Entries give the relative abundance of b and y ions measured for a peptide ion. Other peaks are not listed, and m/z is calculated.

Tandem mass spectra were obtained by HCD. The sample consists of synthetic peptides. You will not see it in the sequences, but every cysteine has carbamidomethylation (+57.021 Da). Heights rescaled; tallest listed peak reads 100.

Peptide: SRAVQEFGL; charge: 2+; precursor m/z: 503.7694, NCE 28
```
(132.102,44) (y1)
(189.123,100) (y2)
(244.140,3) (b2)
(271.656,8) (b5(2+))
(315.178,3) (b3)
(336.192,28) (y3)
(409.711,5) (b7(2+))
(414.246,23) (b4)
(438.222,6) (b8(2+))
(465.234,2) (y4)
(542.305,35) (b5)
(593.293,2) (y5)
(671.347,100) (b6)
(818.416,66) (b7)
(875.437,43) (b8)
```

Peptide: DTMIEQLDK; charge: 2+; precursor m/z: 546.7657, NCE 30
```
(147.113,14) (y1)
(217.082,40) (b2)
(262.140,16) (y2)
(348.122,16) (b3)
(373.208,3) (y6(2+))
(375.224,14) (y3)
(438.728,8) (y7(2+))
(461.206,3) (b4)
(503.282,17) (y4)
(632.325,79) (y5)
(745.409,100) (y6)
(876.450,77) (y7)
```

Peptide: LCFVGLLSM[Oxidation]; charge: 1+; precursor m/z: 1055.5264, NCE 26
```
(166.053,4) (y1)
(253.085,32) (y2)
(274.122,9) (b2)
(366.169,19) (y3)
(421.190,23) (b3)
(479.253,13) (y4)
(520.259,13) (b4)
(536.275,41) (y5)
(577.280,35) (b5)
(635.343,20) (y6)
(690.364,100) (b6)
(782.412,17) (y7)
(803.448,51) (b7)
(890.480,12) (b8)
(942.442,2) (y8)
```

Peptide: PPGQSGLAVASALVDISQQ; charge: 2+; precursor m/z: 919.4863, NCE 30
```
(147.076,100) (y1)
(275.135,44) (y2)
(362.167,73) (y3)
(380.193,19) (b4)
(467.225,13) (b5)
(475.251,14) (y4)
(524.246,5) (b6)
(590.278,13) (y5)
(637.330,25) (b7)
(689.346,6) (y6)
(708.367,52) (b8)
(807.436,83) (b9)
(878.473,43) (b10)
(965.505,22) (b11)
(1036.542,73) (b12)
(1149.626,56) (b13)
(1248.695,44) (b14)
(1363.722,70) (b15)
(1476.806,19) (b16)
```

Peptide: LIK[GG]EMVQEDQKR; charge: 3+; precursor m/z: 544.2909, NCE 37
```
(175.119,43) (y1)
(216.140,4) (y3(2+))
(227.175,10) (b2)
(303.214,11) (y2)
(431.272,52) (y3)
(469.313,6) (b3)
(517.258,5) (y8(2+))
(546.299,41) (y4)
(581.780,8) (y9(2+))
(598.356,10) (b4)
(675.342,76) (y5)
(702.849,15) (y10(2+))
(729.396,10) (b5)
(759.391,4) (y11(2+))
(803.401,100) (y6)
(902.469,42) (y7)
(1033.510,56) (y8)
(1162.552,34) (y9)
```

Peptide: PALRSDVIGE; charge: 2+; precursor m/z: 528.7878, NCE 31
```
(148.060,25) (y1)
(169.097,5) (b2)
(205.082,74) (y2)
(318.166,10) (y3)
(320.674,32) (b6(2+))
(370.208,31) (b7(2+))
(426.751,9) (b8(2+))
(438.282,3) (b4)
(455.261,6) (b9(2+))
(640.341,25) (b6)
(739.410,100) (b7)
(775.394,2) (y7)
(852.494,59) (b8)
(888.479,7) (y8)
(909.515,15) (b9)
(959.516,7) (y9)
```

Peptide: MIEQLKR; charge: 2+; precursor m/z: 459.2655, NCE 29
```
(175.119,17) (y1)
(245.132,19) (b2)
(303.214,7) (y2)
(337.203,10) (y5(2+))
(374.174,3) (b3)
(393.745,23) (y6(2+))
(416.298,6) (y3)
(544.357,23) (y4)
(673.399,100) (y5)
(786.483,23) (y6)
```

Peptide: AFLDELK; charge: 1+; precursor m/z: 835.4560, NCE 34
```
(147.113,24) (y1)
(219.113,34) (b2)
(260.197,46) (y2)
(332.197,16) (b3)
(389.239,39) (y3)
(447.224,37) (b4)
(504.266,52) (y4)
(576.266,100) (b5)
(617.350,38) (y5)
(689.350,33) (b6)
(764.419,10) (y6)
```

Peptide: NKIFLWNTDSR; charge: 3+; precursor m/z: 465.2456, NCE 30
```
(175.119,11) (y1)
(239.616,4) (y4(2+))
(262.151,100) (y2)
(356.229,19) (b3)
(377.178,32) (y3)
(478.226,52) (y4)
(503.298,46) (b4)
(592.269,84) (y5)
(616.382,59) (b5)
(778.348,23) (y6)
(802.461,13) (b6)
(891.432,5) (y7)
(916.504,3) (b7)
```

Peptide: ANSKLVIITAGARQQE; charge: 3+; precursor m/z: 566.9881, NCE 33
```
(148.060,13) (y1)
(186.087,6) (b2)
(273.119,2) (b3)
(276.119,2) (y2)
(344.672,1) (y6(2+))
(363.729,3) (b7(2+))
(380.191,5) (y7(2+))
(401.214,4) (b4)
(404.178,1) (y3)
(420.271,2) (b8(2+))
(430.715,2) (y8(2+))
(470.795,7) (b9(2+))
(514.298,11) (b5)
(560.279,8) (y4)
(570.343,1) (b12(2+))
(613.367,38) (b6)
(631.316,14) (y5)
(648.393,3) (b13(2+))
(688.337,100) (y6)
(712.423,2) (b14(2+))
(726.451,66) (b7)
(759.374,52) (y7)
(839.535,13) (b8)
(860.422,54) (y8)
(940.583,2) (b9)
(973.506,6) (y9)
```

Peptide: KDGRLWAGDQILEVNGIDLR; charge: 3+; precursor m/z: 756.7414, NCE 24
```
(175.119,2) (y1)
(288.203,8) (y2)
(403.230,1) (y3)
(500.254,3) (b9(2+))
(564.283,10) (b10(2+))
(573.336,3) (y5)
(620.825,14) (b11(2+))
(677.367,10) (b12(2+))
(687.378,9) (y6)
(741.889,9) (b13(2+))
(756.415,100) (b6)
(756.904,50) (y14(2+))
(786.447,7) (y7)
(791.423,6) (b14(2+))
(848.444,2) (b15(2+))
(915.489,9) (y8)
(991.010,5) (b18(2+))
(1013.047,1) (y18(2+))
(1028.573,9) (y9)
(1070.561,2) (y19(2+))
(1127.559,1) (b10)
(1141.658,1) (y10)
```

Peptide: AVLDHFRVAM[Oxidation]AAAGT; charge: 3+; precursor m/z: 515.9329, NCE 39
```
(120.066,87) (y1)
(171.113,65) (b2)
(177.087,28) (y2)
(284.197,4) (b3)
(399.224,4) (b4)
(420.230,43) (b7(2+))
(469.764,20) (b8(2+))
(505.283,57) (b9(2+))
(536.283,7) (b5)
(578.800,100) (b10(2+))
(614.319,35) (b11(2+))
(649.837,7) (b12(2+))
(683.351,4) (b6)
(839.452,9) (b7)
(938.521,2) (b8)
(1009.558,4) (b9)
```

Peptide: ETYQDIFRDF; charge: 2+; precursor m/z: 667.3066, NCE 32
```
(166.086,16) (y1)
(231.098,14) (b2)
(281.113,5) (y2)
(394.161,2) (b3)
(437.214,36) (y3)
(470.730,2) (y7(2+))
(522.219,1) (b4)
(552.261,2) (y8(2+))
(584.283,72) (y4)
(637.246,2) (b5)
(697.367,53) (y5)
(812.394,100) (y6)
(940.452,55) (y7)
(1053.500,2) (b8)
(1103.516,33) (y8)
(1168.527,1) (b9)
(1204.563,3) (y9)
```

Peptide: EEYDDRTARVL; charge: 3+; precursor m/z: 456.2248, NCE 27
```
(132.102,3) (y1)
(259.092,2) (b2)
(358.232,8) (y6(2+))
(387.271,2) (y3)
(415.746,45) (y7(2+))
(458.309,3) (y4)
(473.259,80) (y8(2+))
(554.791,100) (y9(2+))
(559.356,4) (y5)
(619.312,9) (y10(2+))
```